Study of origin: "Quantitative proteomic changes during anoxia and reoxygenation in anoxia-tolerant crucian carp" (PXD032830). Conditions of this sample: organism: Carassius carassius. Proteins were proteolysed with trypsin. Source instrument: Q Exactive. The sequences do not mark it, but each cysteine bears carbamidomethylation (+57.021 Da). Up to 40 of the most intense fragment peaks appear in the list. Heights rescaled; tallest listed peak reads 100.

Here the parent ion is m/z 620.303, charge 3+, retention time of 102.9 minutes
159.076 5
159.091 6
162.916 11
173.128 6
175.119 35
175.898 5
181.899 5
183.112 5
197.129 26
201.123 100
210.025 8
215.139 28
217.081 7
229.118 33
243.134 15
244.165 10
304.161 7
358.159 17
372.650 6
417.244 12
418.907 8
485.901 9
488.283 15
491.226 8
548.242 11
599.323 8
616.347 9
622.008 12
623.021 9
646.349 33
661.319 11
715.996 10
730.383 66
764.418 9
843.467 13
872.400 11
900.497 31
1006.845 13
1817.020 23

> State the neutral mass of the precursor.
1857.887 Da [(m/z − 1.00728) × 3].

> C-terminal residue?
Arginine, R.

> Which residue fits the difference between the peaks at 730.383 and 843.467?
Taking the difference yields 113.084, in agreement with leucine or isoleucine (L/I), residue mass 113.084.

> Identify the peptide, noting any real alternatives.
DLEIEACQGLNQALER
Conf.: 99%
Other possibilities: none found

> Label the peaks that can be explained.
175.119: y(1)
201.123: a(2)
215.139: int. LE-CO
229.118: b(2)
243.134: int. LE
304.161: y(2)
358.159: b(3)
417.244: y(3)
488.283: y(4)
616.347: y(5)
730.383: y(6)
843.467: y(7)
900.497: y(8)

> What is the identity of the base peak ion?
Ion: a(2). m/z: 201.123. Corresponds to the first 2 residues (DL), charge 1+, minus CO.